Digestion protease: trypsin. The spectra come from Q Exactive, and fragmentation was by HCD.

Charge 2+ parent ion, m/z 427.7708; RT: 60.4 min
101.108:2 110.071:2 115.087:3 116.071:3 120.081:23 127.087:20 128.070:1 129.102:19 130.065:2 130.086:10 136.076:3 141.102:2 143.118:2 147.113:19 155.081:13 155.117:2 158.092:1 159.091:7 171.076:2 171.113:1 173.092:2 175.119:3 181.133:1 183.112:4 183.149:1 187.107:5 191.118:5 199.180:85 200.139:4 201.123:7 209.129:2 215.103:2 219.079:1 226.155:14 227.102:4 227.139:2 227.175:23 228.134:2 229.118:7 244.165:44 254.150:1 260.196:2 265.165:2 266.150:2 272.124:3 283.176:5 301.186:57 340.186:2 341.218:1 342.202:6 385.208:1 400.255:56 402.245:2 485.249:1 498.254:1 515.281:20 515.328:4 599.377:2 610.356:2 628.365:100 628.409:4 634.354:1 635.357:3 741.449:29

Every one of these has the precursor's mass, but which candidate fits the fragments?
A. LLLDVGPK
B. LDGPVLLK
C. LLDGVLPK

Choice A, LLLDVGPK. For the b and y ions, the match counts are 8 for A, 4 for B and 6 for C.

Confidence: almost certain
Peak annotations:
147.113,y1
244.165,y2
301.186,y3
400.255,y4
515.281,y5
628.365,y6
741.449,y7
227.175,b2
129.102,y1-H2O
130.086,y1-NH3
226.155,y2-H2O
227.139,y2-NH3
283.176,y3-H2O
498.254,y5-NH3
610.356,y6-H2O
199.180,a2
127.087,GP-CO internal
155.081,GP internal
187.107,DV-CO internal
201.123,LD-CO internal
215.103,DV internal
229.118,LD internal
254.150,VGP internal
272.124,DVG internal
342.202,LLD internal
385.208,LDVG internal
101.108,immonium K